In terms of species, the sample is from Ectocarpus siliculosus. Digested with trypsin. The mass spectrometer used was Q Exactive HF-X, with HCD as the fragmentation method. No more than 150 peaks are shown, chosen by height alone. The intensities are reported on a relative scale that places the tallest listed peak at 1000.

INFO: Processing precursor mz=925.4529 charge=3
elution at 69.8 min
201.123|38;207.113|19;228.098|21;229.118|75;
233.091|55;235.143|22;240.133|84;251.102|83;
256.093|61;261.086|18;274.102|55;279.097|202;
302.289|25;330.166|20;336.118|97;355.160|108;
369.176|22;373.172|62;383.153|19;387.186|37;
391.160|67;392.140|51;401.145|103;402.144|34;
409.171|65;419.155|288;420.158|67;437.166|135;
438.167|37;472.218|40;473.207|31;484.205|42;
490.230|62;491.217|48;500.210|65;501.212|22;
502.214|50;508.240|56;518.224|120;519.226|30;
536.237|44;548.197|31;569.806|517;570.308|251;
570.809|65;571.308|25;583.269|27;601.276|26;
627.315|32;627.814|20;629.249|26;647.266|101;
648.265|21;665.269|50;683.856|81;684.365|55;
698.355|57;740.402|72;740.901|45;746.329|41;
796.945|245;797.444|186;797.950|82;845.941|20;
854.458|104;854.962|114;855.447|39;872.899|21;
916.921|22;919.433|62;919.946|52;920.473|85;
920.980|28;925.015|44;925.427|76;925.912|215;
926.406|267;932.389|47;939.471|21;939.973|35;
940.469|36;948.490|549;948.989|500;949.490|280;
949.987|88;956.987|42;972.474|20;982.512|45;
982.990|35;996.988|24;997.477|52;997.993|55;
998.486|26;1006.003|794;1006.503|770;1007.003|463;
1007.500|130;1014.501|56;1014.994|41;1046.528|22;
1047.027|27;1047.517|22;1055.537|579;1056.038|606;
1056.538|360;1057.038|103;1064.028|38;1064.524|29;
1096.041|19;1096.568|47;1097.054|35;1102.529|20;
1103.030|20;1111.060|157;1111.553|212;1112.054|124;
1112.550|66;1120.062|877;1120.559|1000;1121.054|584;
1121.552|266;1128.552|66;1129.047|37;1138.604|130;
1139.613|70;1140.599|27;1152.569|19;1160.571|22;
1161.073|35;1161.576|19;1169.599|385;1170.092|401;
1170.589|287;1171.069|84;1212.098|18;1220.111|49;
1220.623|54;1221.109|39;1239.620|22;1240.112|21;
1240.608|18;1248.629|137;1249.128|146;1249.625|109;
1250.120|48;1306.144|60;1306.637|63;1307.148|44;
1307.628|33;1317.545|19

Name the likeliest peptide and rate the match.
YDGTVEVDGMDLILDGQRVPTSHTR
ID confidence: near certain, 99%

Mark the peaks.
TV internal at 201.123 | y3++ at 207.113 | VE internal at 229.118 | a2 at 251.102 | DGT-H2O internal at 256.093 | b2-H2O at 261.086 | DGT internal at 274.102 | b2 at 279.097 | TVE internal at 330.166 | b3 at 336.118 | DGTV internal at 373.172 | GTVE internal at 387.186 | a4 at 409.171 | b4-H2O at 419.155 | b4-H2O isotope at 420.158 | b4 at 437.166 | b4 isotope at 438.167 | a5 at 508.240 | b5-H2O at 518.224 | b5-H2O isotope at 519.226 | b5 at 536.237 | y10++ at 569.806 | y10++ isotope at 570.308 | y10++ 2nd isotope at 570.809 | y10++ 3rd isotope at 571.308 | y11++ at 627.315 | y11++ isotope at 627.814 | b6-H2O at 647.266 | b6-H2O isotope at 648.265 | b6 at 665.269 | y12++ at 683.856 | y6 at 698.355 | y13++ at 740.402 | y13++ isotope at 740.901 | b7-H2O at 746.329 | y14++ at 796.945 | y14++ isotope at 797.444 | y14++ 2nd isotope at 797.950 | y15-NH3++ at 845.941 | y15++ at 854.458 | y15++ isotope at 854.962 | y17-NH3++ at 939.973 | y17-NH3++ isotope at 940.469 | y17++ at 948.490 | y17++ isotope at 948.989 | y17++ 2nd isotope at 949.490 | y17++ 3rd isotope at 949.987 | y18-H2O++ at 996.988 | y18++ at 1006.003 | y18++ isotope at 1006.503 | y18++ 2nd isotope at 1007.003 | y18++ 3rd isotope at 1007.500 | y19-H2O++ at 1046.528 | y19-H2O++ isotope at 1047.027 | y19++ at 1055.537 | y19++ isotope at 1056.038 | y19++ 2nd isotope at 1056.538 | y19++ 3rd isotope at 1057.038 | y20-H2O++ at 1111.060 | y20-H2O++ isotope at 1111.553 | y20-H2O++ 2nd isotope at 1112.054 | y20-H2O++ 3rd isotope at 1112.550 | y20++ at 1120.062 | y20++ isotope at 1120.559 | y20++ 2nd isotope at 1121.054 | y20++ 3rd isotope at 1121.552 | y10 at 1138.604 | y10 isotope at 1139.613 | y21-NH3++ at 1161.073 | y21-NH3++ isotope at 1161.576 | y21++ at 1169.599 | y21++ isotope at 1170.092 | y21++ 2nd isotope at 1170.589 | y22++ at 1220.111 | y22++ isotope at 1220.623 | y23-H2O++ at 1239.620 | y23-H2O++ isotope at 1240.112 | y23-H2O++ 2nd isotope at 1240.608 | y23++ at 1248.629 | y23++ isotope at 1249.128 | y23++ 2nd isotope at 1249.625 | y23++ 3rd isotope at 1250.120 | y24++ at 1306.144 | y24++ isotope at 1306.637 | y24++ 2nd isotope at 1307.148

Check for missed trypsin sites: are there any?
1, namely after R18.

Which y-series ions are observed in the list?
y3, y6, y10, y11, y12, y13, y14, y15, y17, y18, y19, y20, y21, y22, y23 and y24.

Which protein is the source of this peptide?
Glyceraldehyde-3-phosphate dehydrogenase (GAP, D7FSU9), residues 97 to 121.

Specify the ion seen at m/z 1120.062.
What appears at m/z 1120.062 is y20++, namely the last 20 residues (EVDGMDLILDGQRVPTSHTR), charge 2+.